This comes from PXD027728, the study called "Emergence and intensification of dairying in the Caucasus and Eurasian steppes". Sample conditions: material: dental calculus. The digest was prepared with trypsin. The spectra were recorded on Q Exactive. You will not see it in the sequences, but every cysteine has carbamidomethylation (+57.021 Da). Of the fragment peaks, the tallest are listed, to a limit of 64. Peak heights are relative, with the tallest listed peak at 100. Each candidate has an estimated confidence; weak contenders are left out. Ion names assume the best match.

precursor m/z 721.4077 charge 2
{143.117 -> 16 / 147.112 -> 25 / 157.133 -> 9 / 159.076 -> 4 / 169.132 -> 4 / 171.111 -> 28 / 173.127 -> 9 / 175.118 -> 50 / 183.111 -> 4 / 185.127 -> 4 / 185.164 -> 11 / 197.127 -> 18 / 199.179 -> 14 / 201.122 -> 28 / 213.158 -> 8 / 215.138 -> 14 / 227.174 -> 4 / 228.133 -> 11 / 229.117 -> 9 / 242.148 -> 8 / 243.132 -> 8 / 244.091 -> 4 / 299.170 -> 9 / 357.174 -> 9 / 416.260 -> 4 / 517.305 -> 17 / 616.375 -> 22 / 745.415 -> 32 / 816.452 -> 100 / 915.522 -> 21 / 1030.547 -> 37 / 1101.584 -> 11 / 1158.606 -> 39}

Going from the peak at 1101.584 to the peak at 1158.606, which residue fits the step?
Here the gap is 57.022, a match for glycine (G) with its residue mass of 57.021.

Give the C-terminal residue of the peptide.
The residue is arginine (R).

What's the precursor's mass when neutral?
1440.801 Da, calculated as (m/z − 1.00728) × 2.

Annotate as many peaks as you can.
* 143.117 = a2
* 157.133 = internal AL-CO
* 159.076 = internal TG
* 171.111 = b2
* 173.127 = internal VT-CO
* 175.118 = y1
* 183.111 = internal VT-H2O
* 185.127 = internal AL
* 201.122 = internal VT
* 228.133 = internal GLG
* 229.117 = internal Q(deam)V
* 242.148 = internal LGA
* 244.091 = internal GAD
* 299.170 = internal GLGA
* 357.174 = internal LGAD
* 416.260 = y4
* 517.305 = y5
* 616.375 = y6
* 745.415 = y7
* 816.452 = y8
* 915.522 = y9
* 1030.547 = y10
* 1101.584 = y11
* 1158.606 = y12

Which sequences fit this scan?
  LGLGADVAQ(deam)VTGALR, 99%

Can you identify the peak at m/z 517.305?
You are looking at y5 at m/z 517.305, which corresponds to the last 5 residues (TGALR), charge 1+.

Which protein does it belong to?
Matrix metalloproteinase-9 (MMP9, P14780), residues 604 to 618.

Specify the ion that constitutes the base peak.
You are looking at y8 at m/z 816.452, which corresponds to the last 8 residues (AQVTGALR), charge 1+.

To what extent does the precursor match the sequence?
Against the calculated m/z of 721.4041, the error is +5.0 ppm.